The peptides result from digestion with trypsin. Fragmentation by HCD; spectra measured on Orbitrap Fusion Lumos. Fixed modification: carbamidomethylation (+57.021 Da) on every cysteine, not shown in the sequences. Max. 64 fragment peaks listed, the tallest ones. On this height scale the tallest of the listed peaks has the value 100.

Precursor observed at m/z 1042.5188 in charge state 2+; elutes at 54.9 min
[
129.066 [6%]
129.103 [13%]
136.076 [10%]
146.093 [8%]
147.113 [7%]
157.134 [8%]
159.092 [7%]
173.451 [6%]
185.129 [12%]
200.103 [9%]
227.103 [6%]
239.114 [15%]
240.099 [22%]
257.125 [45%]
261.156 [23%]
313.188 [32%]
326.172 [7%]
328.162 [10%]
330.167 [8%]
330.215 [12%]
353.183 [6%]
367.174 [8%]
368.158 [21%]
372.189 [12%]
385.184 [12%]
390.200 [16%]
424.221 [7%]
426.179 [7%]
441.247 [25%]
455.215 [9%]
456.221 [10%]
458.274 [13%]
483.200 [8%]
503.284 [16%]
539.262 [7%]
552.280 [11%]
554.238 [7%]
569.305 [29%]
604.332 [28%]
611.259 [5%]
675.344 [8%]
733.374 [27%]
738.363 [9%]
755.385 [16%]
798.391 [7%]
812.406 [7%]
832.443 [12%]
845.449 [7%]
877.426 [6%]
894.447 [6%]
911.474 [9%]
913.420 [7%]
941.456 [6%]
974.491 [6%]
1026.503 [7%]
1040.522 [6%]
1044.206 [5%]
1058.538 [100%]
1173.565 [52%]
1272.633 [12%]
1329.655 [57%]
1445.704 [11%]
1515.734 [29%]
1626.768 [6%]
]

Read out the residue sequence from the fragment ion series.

The precursor ion (m/z 1042.5188, charge 2+) has a neutral mass of 2083.023 Da.

We read the y series from the C-terminus, starting from water plus a proton (19.018):
y1 147.113: +128.095 = K
y2 261.156: +114.043 = N
y3 390.200: +129.044 = E
y4 503.284: +113.084 = L/I
y5 604.332: +101.048 = T
y6 733.374: +129.042 = E
y7 832.443: +99.069 = V
y9 1058.538: +226.095 = a mass that would fit E + P
y10 1173.565: +115.027 = D
y11 1272.633: +99.068 = V
y12 1329.655: +57.022 = G
y13 1515.734: +186.079 = W
Taking the last y ion from MH+ leaves 568.30 = unidentified residues

b ions in order from the N-terminus, measured from a proton (1.007):
b2 185.129: +184.122 = a mass that would fit A + L/I
b3 313.188: +128.059 = Q
b4 441.247: +128.059 = Q
b5 569.305: +128.058 = Q
b6 755.385: +186.080 = W
b7 812.406: +57.021 = G
b8 911.474: +99.068 = V
b9 1026.503: +115.029 = D

So far the sequence reads <184.122>QQQWGVD<226.095>VETLENK, with masses in place of the unread parts. Each L may be isoleucine.

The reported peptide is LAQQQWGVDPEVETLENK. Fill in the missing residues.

The gap of 184.122 is LA, calculated 184.121.
The gap of 226.095 is PE, calculated 226.095.
Whole peptide: calculated 2083.022 Da, measured 2083.023.

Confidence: 99%
Fragment matches:
y1-H2O 129.103
y1 147.113
a2 157.134
immonium W 159.092
b2 185.129
int(AQ) 200.103
int(PE) 227.103
int(QQ) 257.125
y2 261.156
b3 313.188
int(PEV) 326.172
int(AQQ) 328.162
int(VET) 330.167
y3-H2O 372.189
int(QQQ) 385.184
y3 390.200
b4-NH3 424.221
b4 441.247
int(PEVE) 455.215
int(AQQQ) 456.221
y4 503.284
b5-NH3 552.280
b5 569.305
y5 604.332
y6 733.374
b6-NH3 738.363
b6 755.385
b7 812.406
y7 832.443
y15-H2O²⁺ 877.426
b8-NH3 894.447
b8 911.474
y16-H2O²⁺ 941.456
b9 1026.503
y9-H2O 1040.522
y9 1058.538
y10 1173.565
y11 1272.633
y12 1329.655
y13 1515.734
y14-NH3 1626.768